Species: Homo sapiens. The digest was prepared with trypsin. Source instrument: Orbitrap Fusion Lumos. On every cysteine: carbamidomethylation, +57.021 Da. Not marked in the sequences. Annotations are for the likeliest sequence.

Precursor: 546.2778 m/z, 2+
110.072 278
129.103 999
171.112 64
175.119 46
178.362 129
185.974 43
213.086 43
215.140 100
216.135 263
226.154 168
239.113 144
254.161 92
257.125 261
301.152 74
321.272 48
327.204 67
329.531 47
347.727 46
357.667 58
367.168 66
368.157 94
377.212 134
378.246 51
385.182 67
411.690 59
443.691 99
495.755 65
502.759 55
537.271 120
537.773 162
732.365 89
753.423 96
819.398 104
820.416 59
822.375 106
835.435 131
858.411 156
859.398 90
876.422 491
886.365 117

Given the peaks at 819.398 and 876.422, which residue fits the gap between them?
The two peaks differ by 57.024; this matches glycine (G), residue mass 57.021.

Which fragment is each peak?
257.125 (y2), 385.182 (y3), 732.365 (y6), 819.398 (y7), 876.422 (y8), 502.759 (y9²⁺), 216.135 (b2), 835.435 (b8), 239.113 (y2-H2O), 367.168 (y3-H2O), 368.157 (y3-NH3), 858.411 (y8-H2O), 859.398 (y8-NH3), 537.271 (prec-H2O²⁺), 537.773 (prec-NH3²⁺), 110.072 (immonium H)

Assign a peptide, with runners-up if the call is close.
SKGSFSIQHT
Probability: 99%

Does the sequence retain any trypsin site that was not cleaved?
Number missed: 1, directly after K2.

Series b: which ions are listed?
b2 and b8.

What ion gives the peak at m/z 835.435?
m/z: 835.435 | Ion: b8 | Description: the first 8 residues (SKGSFSIQ), charge 1+